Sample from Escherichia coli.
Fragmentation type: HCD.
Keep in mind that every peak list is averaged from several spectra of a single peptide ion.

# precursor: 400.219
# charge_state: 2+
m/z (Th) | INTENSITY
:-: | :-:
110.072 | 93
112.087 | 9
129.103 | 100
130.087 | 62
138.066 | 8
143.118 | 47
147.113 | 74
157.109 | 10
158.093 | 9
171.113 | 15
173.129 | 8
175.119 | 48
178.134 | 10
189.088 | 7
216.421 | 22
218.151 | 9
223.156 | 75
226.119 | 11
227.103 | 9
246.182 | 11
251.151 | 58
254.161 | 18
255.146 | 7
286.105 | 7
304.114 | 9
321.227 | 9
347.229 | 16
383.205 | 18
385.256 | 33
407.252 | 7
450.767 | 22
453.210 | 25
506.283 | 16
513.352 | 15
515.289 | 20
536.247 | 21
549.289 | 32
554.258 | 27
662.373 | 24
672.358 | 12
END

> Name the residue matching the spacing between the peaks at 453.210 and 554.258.
The residue mass of threonine (T) is 101.048, which matches the gap of 101.048.

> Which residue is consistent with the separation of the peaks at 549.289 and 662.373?
The difference is 113.084, which corresponds to leucine or isoleucine (L/I), residue mass 113.084.

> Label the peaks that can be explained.
147.11 (y1 +K) | 246.18 (y2 +V) | 347.23 (y3 +T) | 549.29 (y5 +SD) | 662.37 (y6 +I) | 251.15 (b2 +HI) | 453.21 (b4 +SD) | 554.26 (b5 +T) | 129.10 (y1-18) | 130.09 (y1-17) | 536.25 (b5-18) | 223.16 (a2) | 286.11 (int. SDT-18) | 304.11 (int. SDT) | 110.07 (immonium H)

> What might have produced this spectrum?
HISDTVK 99%

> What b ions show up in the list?
b2, b4 and b5.

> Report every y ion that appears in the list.
y1, y2, y3, y5 and y6.

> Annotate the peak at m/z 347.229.
The ion y3 accounts for m/z 347.229: the last 3 residues (TVK), charge 1+.

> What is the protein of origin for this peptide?
Uncharacterized protein YjiN (yjiN, P39385), residues 368 to 374.